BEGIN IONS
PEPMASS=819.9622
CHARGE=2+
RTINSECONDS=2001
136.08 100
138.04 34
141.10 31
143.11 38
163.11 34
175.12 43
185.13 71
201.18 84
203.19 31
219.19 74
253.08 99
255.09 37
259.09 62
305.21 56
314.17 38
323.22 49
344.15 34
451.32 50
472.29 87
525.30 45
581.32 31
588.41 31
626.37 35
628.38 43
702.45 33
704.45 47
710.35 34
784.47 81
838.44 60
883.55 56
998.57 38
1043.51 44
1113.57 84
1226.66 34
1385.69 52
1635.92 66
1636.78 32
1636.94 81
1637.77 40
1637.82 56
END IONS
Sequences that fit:
1) LAEVLDDVGVGVPLSR, probability 99%
Molecular formula: C72H123N19O24
Error: +6.7 ppm
Cleavages seen: 9 of 15
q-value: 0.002
Protein: C2 domain-containing protein (Ahy_A05g021939, A0A445CZ41)
Organism: Arachis hypogaea
Measured neutral mass: 1637.910 Da
Residues whose order the peaks leave open: L1-A2, L5-D6, G9-V10, G11-V12, P13-S15
Peak labels:
ion	m/z
y1	175.12
b2	185.13
b3	314.17
y4	472.29
y6	628.38
y8	784.47
y9	883.55
y10	998.57
y12	1226.66

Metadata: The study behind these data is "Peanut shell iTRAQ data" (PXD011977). Sample organism: Arachis hypogaea. Conditions of this sample: run type: fraction series; material: shell; extract: high-pH reversed-phase peptide fraction; itraq channels: mixed treatment conditions. The peptides result from digestion with trypsin. The instrument in this experiment was TripleTOF 5600.